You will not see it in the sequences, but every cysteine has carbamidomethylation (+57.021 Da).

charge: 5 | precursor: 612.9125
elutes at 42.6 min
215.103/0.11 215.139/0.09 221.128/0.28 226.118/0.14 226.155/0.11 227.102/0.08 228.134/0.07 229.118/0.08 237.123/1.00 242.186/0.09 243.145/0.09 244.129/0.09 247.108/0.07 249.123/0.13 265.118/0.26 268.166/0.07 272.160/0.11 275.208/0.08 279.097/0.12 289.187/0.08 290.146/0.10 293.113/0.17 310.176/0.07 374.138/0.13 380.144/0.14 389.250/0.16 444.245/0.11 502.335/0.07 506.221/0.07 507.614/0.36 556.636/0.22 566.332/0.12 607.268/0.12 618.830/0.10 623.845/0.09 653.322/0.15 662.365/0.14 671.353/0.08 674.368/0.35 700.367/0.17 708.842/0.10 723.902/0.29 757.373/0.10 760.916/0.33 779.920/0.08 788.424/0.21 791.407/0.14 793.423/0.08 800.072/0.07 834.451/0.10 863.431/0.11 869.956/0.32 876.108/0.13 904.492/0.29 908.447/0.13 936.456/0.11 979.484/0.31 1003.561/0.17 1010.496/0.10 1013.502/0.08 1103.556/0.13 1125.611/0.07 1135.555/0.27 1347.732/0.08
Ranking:
1) VATYDLKPEM(+15.99)SAYEVTDKVLECINKK: 0.99
Mods: oxidation on M10
Mass error: +2.2 ppm
Backbone bonds with an ion: 16 of 25
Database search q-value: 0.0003
Protein: 2,3-bisphosphoglycerate-independent phosphoglycerate mutase (gpmI, A3DBQ2)
Position in protein: 364-389
Taxon: Acetivibrio thermocellus
Precursor neutral mass: 3059.526 Da
Residues whose order the peaks leave open: V1-T3, D5-L6, K7-A12
Fragment assignments: b3 at 272.16, y2 at 275.21, int. PEM(+15.99) at 374.14, int. TYD at 380.14, y3 at 389.25, int. VTDK at 444.25, y4 at 502.34, y9²⁺ at 566.33, y10²⁺ at 623.85, y5 at 662.37, y11²⁺ at 674.37, y12²⁺ at 723.90, b20³⁺ at 757.37, y13²⁺ at 788.42, y6 at 791.41, y20³⁺ at 800.07, y14²⁺ at 869.96, y22³⁺ at 876.11, y7 at 904.49, y8 at 1003.56, y17-H2O²⁺ at 1013.50, y11 at 1347.73

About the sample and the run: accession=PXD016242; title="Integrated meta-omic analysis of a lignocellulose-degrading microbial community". The proteins underwent trypsin digestion. For these measurements the instrument was Q Exactive and fragmentation was done by HCD.